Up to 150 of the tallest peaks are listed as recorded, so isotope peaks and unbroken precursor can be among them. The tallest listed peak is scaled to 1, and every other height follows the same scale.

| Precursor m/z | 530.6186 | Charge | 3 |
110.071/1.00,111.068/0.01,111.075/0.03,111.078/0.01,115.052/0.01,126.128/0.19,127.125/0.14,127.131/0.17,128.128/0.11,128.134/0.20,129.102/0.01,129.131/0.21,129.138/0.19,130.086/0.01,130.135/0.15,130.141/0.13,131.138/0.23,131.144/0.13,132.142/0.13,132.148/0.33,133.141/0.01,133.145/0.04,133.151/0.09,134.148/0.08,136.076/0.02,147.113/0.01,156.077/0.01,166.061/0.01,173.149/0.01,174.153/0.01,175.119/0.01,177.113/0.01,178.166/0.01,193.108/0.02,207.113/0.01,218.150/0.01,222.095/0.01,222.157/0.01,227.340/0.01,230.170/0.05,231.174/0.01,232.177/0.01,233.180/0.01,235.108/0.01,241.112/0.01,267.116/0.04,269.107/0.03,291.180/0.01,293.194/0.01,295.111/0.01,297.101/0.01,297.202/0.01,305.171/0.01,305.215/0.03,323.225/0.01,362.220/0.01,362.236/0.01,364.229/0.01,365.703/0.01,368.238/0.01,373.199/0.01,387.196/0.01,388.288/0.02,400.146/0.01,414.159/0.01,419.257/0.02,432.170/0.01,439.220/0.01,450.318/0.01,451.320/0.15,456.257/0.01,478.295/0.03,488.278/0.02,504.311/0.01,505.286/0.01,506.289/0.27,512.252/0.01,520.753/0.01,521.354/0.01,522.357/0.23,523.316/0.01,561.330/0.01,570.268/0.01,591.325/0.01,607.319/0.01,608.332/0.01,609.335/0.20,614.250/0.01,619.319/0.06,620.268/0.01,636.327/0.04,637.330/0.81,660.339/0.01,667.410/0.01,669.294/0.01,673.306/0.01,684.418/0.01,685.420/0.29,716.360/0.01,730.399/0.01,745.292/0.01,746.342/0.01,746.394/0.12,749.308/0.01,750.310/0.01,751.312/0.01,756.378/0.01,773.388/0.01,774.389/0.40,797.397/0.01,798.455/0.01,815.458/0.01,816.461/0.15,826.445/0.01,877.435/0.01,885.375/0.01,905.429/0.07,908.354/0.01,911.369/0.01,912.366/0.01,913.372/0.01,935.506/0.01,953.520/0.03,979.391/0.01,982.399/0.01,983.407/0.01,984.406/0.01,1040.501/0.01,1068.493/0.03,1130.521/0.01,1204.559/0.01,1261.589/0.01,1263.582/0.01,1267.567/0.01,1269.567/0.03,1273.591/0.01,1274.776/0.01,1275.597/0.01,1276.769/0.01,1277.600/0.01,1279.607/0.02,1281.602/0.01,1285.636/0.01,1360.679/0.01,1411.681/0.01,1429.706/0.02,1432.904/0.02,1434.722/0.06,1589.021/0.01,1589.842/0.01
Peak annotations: y1 +K(tmtpro) (451.320); y2 +A (522.357); y3 +Y (685.420); y4 +M (816.461); y5 +H (953.520); b1 +(tmtpro)-G (362.236); b2 +G (419.257); b3 +S (506.289); b4 +M (637.330); b5 +H (774.389); b6 +M (905.429); b7 +Y (1068.493); b8^2+ +A (570.268); y3-H2O (667.410); y4-H2O (798.455); b3-H2O (488.278); b4-H2O (619.319); b5-H2O (756.378); a3 (478.295); a4 (609.335); a5 (746.394); a6 (877.435); a7 (1040.501); precursor (1589.842); YA-CO internal (207.113); YA internal (235.108); MH-CO internal (241.112); MY-CO internal (267.116); MH internal (269.107); MY internal (295.111); MHM internal (400.146); HMY internal (432.170); imm. H (110.071); imm. Y (136.076); intact tag (305.215); reporter ion (126.128); reporter ion (127.125); reporter ion (127.131); reporter ion (128.128); reporter ion (128.134); reporter ion (129.131); reporter ion (129.138); reporter ion (130.135); reporter ion (130.141); reporter ion (131.138); reporter ion (131.144); reporter ion (132.142); reporter ion (132.148); reporter ion (133.141); reporter ion (133.145); reporter ion (133.151); reporter ion (134.148); imm. H isotope (111.075)
Proposed peptides: {"(tmtpro)-GGSMHMYAK(tmtpro)": "high"}
Mods: a TMTpro tag on the N-terminus and a TMTpro tag on K9
Chemical formula: C57[13C]14H114N14[15N]4O18S2
Theoretical neutral mass: 1588.8351 Da
Precursor error: -0.7 ppm
Intensity explained: 89%
Bonds covered: 8 of 8
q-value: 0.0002
Order not fixed by the main ion series: none

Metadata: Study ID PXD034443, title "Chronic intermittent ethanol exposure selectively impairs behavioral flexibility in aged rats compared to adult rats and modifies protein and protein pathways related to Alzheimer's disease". The sample originates from Rattus norvegicus. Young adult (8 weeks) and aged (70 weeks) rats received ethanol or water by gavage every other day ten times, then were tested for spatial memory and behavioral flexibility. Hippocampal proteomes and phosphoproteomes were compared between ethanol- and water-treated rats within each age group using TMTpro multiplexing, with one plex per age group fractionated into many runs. Conditions of this sample: material: hippocampus; time: young adult (8 weeks old at start); tmt mix: ethanol gavage and water gavage rats; fraction: 10. enzyme=trypsin. Run on Q Exactive HF.